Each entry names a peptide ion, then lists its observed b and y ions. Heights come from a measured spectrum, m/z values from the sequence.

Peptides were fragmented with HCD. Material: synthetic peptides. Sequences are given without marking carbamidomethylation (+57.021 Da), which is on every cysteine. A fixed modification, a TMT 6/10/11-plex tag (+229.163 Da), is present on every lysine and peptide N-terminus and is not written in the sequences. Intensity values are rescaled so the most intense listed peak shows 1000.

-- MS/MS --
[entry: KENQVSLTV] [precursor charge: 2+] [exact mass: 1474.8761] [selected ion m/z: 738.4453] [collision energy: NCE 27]
m/e|Abund|Ion
1257.757|10|b7
1144.673|10|b6
1057.641|30|b5
958.572|10|b4
679.906|940|b8(2+)
629.382|1000|b7(2+)
587.428|20|b1
572.840|500|b6(2+)
529.324|390|b5(2+)
479.790|110|b4(2+)
419.250|10|y4
332.218|10|y3
219.134|100|y2

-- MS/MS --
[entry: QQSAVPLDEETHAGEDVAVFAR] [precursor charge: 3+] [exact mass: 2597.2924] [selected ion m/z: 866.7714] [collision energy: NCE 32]
m/e|Abund|Ion
1855.882|30|y17
1427.722|170|b11
1326.674|100|b10
1272.633|90|y12
1212.598|70|b21(2+)
1197.631|50|b9
1177.079|50|b20(2+)
1171.585|180|y11
1103.545|60|b19(2+)
1068.589|180|b8
1054.011|70|b18(2+)
1034.526|590|y10
1018.492|50|b17(2+)
968.958|130|b16(2+)
963.489|620|y9
953.562|60|b7
928.445|160|y17(2+)
911.444|50|b15(2+)
906.468|90|y8
846.923|30|b14(2+)
818.412|170|b13(2+)
782.894|160|b12(2+)
777.425|150|y7
765.863|80|y14(2+)
743.425|1000|b5
662.398|210|y6
644.357|250|b4
636.820|110|y12(2+)
586.296|260|y11(2+)
573.319|60|b3
563.330|60|y5
486.287|40|b2
393.224|80|y3
358.229|80|b1
246.156|30|y2
175.119|170|y1
120.081|20|imm. F

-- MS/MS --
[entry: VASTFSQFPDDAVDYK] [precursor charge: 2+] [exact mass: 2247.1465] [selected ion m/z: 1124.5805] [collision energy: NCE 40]
m/e|Abund|Ion
1513.737|10|y11
1426.705|10|y10
1424.690|30|b11
1309.663|10|b10
1298.647|50|y9
1151.578|240|y8
1097.583|110|b8
1054.525|30|y7
950.514|320|b7
939.498|130|y6
824.472|240|y5
822.456|280|b6
753.434|90|y4
735.424|270|b5
654.366|290|y3
588.355|390|b4
539.339|1000|y2
487.308|410|b3
400.276|470|b2
376.276|400|y1
329.239|630|b1

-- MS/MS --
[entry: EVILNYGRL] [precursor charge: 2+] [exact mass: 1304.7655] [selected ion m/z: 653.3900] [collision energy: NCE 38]
m/e|Abund|Ion
1018.577|150|b7
961.556|120|b6
947.567|410|y8
848.499|290|y7
798.492|690|b5
735.415|340|y6
684.449|610|b4
622.331|220|y5
587.843|380|b8(2+)
571.365|1000|b3
508.288|110|y4
458.281|750|b2
359.213|860|b1
345.224|90|y3
288.203|40|y2
132.102|50|y1

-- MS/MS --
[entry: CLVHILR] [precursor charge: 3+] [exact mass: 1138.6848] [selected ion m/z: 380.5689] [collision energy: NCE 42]
m/e|Abund|Ion
637.414|10|y5
602.353|50|b3
538.346|100|y4
503.285|240|b2
401.287|220|y3
390.201|1000|b1
288.203|160|y2
269.677|60|y4(2+)
175.119|380|y1

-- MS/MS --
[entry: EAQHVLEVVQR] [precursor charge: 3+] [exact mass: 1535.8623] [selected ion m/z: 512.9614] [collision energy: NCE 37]
m/e|Abund|Ion
979.568|20|y8
842.509|190|y7
743.441|650|y6
695.367|170|b4
630.357|260|y5
558.308|1000|b3
518.785|50|b7(2+)
501.314|140|y4
454.264|30|b6(2+)
430.250|160|b2
402.246|60|y3
397.722|70|b5(2+)
359.213|60|b1
348.187|310|b4(2+)
303.178|20|y2
175.119|120|y1

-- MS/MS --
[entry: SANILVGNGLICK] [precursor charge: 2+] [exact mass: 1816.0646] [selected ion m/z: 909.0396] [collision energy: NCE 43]
m/e|Abund|Ion
1202.713|40|y9
1089.629|50|y8
1055.605|70|b9
998.583|30|b8
990.560|200|y7
933.539|50|y6
884.540|60|b7
827.519|180|b6
819.496|70|y5
762.474|50|y4
728.450|520|b5
649.390|160|y3
615.366|610|b4
536.306|390|y2
502.282|1000|b3
388.239|330|b2
376.276|290|y1
317.202|260|b1